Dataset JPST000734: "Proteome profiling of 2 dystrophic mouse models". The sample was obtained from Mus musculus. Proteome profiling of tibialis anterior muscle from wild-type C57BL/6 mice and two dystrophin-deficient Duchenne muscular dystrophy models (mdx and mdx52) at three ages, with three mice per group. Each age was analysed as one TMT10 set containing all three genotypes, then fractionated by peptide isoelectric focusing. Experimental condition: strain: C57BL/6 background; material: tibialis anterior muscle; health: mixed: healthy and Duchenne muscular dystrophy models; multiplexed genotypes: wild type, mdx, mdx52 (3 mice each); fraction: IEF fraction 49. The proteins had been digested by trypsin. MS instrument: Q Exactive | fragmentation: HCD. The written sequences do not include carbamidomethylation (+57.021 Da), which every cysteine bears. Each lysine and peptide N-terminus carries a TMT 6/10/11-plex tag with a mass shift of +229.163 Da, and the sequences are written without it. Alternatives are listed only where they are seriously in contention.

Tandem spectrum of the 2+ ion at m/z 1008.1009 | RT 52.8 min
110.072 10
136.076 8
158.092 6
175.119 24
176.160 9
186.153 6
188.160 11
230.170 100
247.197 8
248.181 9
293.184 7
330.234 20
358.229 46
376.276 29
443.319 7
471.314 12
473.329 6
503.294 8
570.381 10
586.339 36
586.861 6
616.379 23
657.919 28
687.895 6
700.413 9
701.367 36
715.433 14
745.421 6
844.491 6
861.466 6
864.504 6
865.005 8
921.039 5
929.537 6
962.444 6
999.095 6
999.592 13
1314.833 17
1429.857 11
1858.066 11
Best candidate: QLDDLKVELSQLR
P(correct): 99%
Alternatives: n/a
PTMs: only the fixed ones
Molecular formula: C83[13C]8H157N21[15N]2O27
Calculated monoisotopic mass: 2014.1828 Da
Precursor error: +2.2 ppm
Share of listed intensity explained: 74%
Bonds covered: 10 of 12
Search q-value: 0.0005
Organism: Mus musculus
Precursor neutral mass: 2014.187 Da
Order taken from the database: L5-K6, S10-Q11
Interpreted peaks: whole tag (230.170); b1 (358.229); b3 (586.339); b4 (701.367); y9++ (657.919); y1 (175.119); y5 (616.379); a1 (330.234); y9 (1314.833); y10++ (715.433); precursor-NH3++ (999.592); b2 (471.314); y10 (1429.857); b8++ (700.413); b11++ iso1 (865.005); y4 (503.294); a2 (443.319); y7 (844.491); precursor-H2O++ (999.095); b11++ (864.504); y6 (745.421); y1-NH3 (158.092); b12++ (921.039)